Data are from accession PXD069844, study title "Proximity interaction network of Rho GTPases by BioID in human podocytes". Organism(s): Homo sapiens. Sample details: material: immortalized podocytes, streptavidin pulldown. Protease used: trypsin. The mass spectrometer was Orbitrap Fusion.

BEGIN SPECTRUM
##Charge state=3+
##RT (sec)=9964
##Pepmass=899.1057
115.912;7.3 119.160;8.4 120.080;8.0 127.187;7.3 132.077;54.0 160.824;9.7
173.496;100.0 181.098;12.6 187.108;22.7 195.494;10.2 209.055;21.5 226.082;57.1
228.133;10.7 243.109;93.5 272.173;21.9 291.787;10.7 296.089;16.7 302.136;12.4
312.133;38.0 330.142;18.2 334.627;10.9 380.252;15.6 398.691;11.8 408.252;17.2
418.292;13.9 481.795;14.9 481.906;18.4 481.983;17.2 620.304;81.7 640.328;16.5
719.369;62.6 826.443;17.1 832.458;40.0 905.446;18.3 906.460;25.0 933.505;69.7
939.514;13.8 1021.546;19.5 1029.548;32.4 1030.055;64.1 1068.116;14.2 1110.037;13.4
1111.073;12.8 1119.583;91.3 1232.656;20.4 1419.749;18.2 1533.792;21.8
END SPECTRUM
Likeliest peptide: NQSFC(cm)PTVNLDK(cm)LWTLVSEQTR
Conf.: 0.70
Precursor neutral mass: 2694.295 Da
Matched peaks: 120.080 -> imm F; 187.108 -> internal VS; 226.082 -> b2-NH3; 228.133 -> internal NL; 243.109 -> b2; 302.136 -> y5-NH3++; 312.133 -> b3-H2O; 330.142 -> b3; 620.304 -> y5; 640.328 -> internal PTVNLD; 719.369 -> y6; 832.458 -> y7; 933.505 -> y8; 1029.548 -> y17++; 1030.055 -> y17++ 13C; 1110.037 -> y18++; 1119.583 -> y9; 1232.656 -> y10; 1533.792 -> y12